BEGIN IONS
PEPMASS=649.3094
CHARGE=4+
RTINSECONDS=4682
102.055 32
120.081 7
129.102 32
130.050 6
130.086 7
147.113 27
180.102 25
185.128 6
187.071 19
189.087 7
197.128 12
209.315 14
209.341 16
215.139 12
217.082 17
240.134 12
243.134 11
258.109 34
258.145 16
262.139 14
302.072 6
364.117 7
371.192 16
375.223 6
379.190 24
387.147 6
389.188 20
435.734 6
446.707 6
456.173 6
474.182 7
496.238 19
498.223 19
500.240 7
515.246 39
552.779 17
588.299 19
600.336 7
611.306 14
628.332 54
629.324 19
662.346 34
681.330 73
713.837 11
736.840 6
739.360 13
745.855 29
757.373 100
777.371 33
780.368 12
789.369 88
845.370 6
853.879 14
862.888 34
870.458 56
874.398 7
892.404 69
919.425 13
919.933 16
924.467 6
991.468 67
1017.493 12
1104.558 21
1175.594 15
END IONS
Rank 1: KEEQIEIM[Oxidation]SEGEAIVDDGSNKEK
Certainty: 0.50
Could also be: KEEQIELM[Oxidation]SEGEAIVDDGSNKEK (confidence 0.50)
I/L variants: identical fragment masses.
Assignments (first sequence):
- 147.113: y1
- 662.346: y6
- 777.371: y7
- 389.188: y7^2
- 892.404: y8
- 446.707: y8^2
- 991.468: y9
- 496.238: y9^2
- 1104.558: y10
- 552.779: y10^2
- 1175.594: y11
- 588.299: y11^2
- 681.330: y13^2
- 745.855: y14^2
- 789.369: y15^2
- 862.888: y16^2
- 919.425: y17^2
- 258.145: b2
- 515.246: b4
- 628.332: b5
- 757.373: b6
- 379.190: b6^2
- 870.458: b7
- 435.734: b7^2
- 1017.493: b8
- 129.102: y1-H2O
- 130.086: y1-NH3
- 874.398: y8-H2O
- 780.368: y15-H2O^2
- 853.879: y16-H2O^2
- 240.134: b2-H2O
- 498.223: b4-NH3
- 611.306: b5-NH3
- 739.360: b6-H2O
- 500.240: b8-H2O^2
- 736.840: b13-H2O^2
- 600.336: a5
- 185.128: internal AI
- 187.071: internal EG
- 189.087: internal SE-CO
- 215.139: internal IE-CO
- 217.082: internal SE
- 243.134: internal IE
- 258.109: internal EQ
- 364.117: internal M[Oxidation]SE
- 371.192: internal EQI
- 102.055: E immonium
- 919.933: y17^2 isotope

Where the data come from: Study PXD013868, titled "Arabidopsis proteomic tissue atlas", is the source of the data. The material is from Arabidopsis thaliana. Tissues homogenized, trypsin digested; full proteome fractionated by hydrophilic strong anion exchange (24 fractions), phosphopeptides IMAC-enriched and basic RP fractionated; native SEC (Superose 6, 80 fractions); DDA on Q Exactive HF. Conditions of this sample: strain: Columbia-0; genotype: wild type. Enzyme: trypsin. MS/MS on Q Exactive HF, fragmentation by HCD.